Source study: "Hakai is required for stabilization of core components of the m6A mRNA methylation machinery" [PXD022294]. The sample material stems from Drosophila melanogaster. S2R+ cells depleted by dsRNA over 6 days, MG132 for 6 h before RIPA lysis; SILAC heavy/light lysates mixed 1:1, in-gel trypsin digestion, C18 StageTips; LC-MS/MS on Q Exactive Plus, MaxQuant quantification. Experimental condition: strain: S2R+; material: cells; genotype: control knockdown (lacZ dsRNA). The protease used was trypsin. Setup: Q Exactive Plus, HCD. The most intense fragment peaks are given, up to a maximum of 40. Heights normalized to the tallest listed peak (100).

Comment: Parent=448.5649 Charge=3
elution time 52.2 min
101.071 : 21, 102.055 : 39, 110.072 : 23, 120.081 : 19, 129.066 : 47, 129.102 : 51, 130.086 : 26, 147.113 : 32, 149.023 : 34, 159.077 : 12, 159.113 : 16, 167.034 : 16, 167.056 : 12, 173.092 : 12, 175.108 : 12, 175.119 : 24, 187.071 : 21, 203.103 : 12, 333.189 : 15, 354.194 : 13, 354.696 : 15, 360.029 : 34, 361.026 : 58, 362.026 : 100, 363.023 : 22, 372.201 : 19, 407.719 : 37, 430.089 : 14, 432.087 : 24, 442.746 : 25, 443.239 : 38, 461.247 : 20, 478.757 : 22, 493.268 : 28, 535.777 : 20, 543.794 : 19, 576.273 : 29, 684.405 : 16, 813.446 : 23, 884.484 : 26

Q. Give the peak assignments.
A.
m/z 101.071: a2
m/z 102.055: imm. E
m/z 110.072: imm. H
m/z 129.066: b2
m/z 129.102: y1-H2O
m/z 130.086: y1-NH3
m/z 147.113: y1
m/z 442.746: y8++
m/z 493.268: y9++
m/z 543.794: y10++
m/z 684.405: y6
m/z 813.446: y7
m/z 884.484: y8

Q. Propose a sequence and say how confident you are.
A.
1) AGETTAETHLSVK (0.99)

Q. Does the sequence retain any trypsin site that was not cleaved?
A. None present.